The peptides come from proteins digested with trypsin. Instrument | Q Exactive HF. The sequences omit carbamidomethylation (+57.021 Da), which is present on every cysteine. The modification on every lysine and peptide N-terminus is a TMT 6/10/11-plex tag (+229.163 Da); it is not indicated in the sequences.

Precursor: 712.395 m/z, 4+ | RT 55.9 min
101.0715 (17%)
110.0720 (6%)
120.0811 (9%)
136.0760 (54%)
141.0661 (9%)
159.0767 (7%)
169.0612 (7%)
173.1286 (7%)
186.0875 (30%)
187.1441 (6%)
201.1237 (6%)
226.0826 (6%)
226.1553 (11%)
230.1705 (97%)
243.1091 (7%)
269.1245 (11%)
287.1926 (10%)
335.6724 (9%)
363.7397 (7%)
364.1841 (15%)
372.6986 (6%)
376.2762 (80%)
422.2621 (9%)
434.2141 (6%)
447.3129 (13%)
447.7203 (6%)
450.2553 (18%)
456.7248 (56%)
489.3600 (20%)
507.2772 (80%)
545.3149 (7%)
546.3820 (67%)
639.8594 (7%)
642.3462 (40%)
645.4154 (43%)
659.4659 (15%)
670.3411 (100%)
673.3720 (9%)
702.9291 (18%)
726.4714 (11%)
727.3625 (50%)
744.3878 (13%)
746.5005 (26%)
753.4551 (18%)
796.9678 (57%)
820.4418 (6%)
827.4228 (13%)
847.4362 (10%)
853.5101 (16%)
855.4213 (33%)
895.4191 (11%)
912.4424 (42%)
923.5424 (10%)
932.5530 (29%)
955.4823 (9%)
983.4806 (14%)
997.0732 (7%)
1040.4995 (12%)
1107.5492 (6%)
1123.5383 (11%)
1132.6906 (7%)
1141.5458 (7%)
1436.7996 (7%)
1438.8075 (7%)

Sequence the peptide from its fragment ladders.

The 4+ precursor at m/z 712.395 corresponds to a neutral mass of 2845.551 Da.

y series (read from the C-terminus; start 19.018, water plus a proton):
y1 376.2762: +357.2584 = K(+229.16)
y2 489.3600: +113.0838 = L/I
y3 546.3820: +57.0220 = G
y4 659.4659: +113.0839 = L/I
y5 746.5005: +87.0346 = S
MH+ exceeds the last y ion by 2100.06, corresponding to a gap, not read here

The b series goes from the N-terminus, and its starting value is a proton (1.007):
b1 287.1926: +286.1853 = G with the terminal +229.16
b2 450.2553: +163.0627 = Y
b3 507.2772: +57.0219 = G
b4 670.3411: +163.0639 = Y
b5 727.3625: +57.0214 = G
b6 855.4213: +128.0588 = Q
b7 912.4424: +57.0211 = G
b8 983.4806: +71.0382 = A
b9 1040.4995: +57.0189 = G
b10 1141.5458: +101.0463 = T

Given the precursor mass, the b ion at 1141.5458 and the y ion at 746.5005 break bonds that are 959.52 apart: a gap, not read here

That gives GYGYGQGAGT[959.52]SLGLK; these steps do not settle the rest. Mass does not tell L from I, so L stands for either.

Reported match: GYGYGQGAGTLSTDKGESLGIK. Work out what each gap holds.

959.52 = LSTDK[+229.1629]GE (calculated 959.513)
Calculated mass 2845.543 Da; observed 2845.551 Da.

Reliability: 99%
Peak assignments: 101.0715 -> Q immonium; 136.0760 -> Y immonium; 141.0661 -> GT-H2O internal; 159.0767 -> GT internal; 173.1286 -> LS-CO internal; 186.0875 -> GQ internal; 201.1237 -> LS internal; 230.1705 -> tag ion; 243.1091 -> GQG internal; 287.1926 -> b1+; 376.2762 -> y1+; 422.2621 -> a2+; 450.2553 -> b2+; 489.3600 -> y2+; 507.2772 -> b3+; 546.3820 -> y3+; 642.3462 -> a4+; 645.4154 -> y8++; 659.4659 -> y4+; 670.3411 -> b4+; 702.9291 -> y9++; 727.3625 -> b5+; 746.5005 -> y5+; 753.4551 -> y10++; 796.9678 -> y11++; 827.4228 -> a6+; 853.5101 -> y12++; 855.4213 -> b6+; 895.4191 -> b7-NH3+; 912.4424 -> b7+; 923.5424 -> y14-H2O++; 955.4823 -> a8+; 983.4806 -> b8+; 1040.4995 -> b9+; 1123.5383 -> b10-H2O+; 1141.5458 -> b10+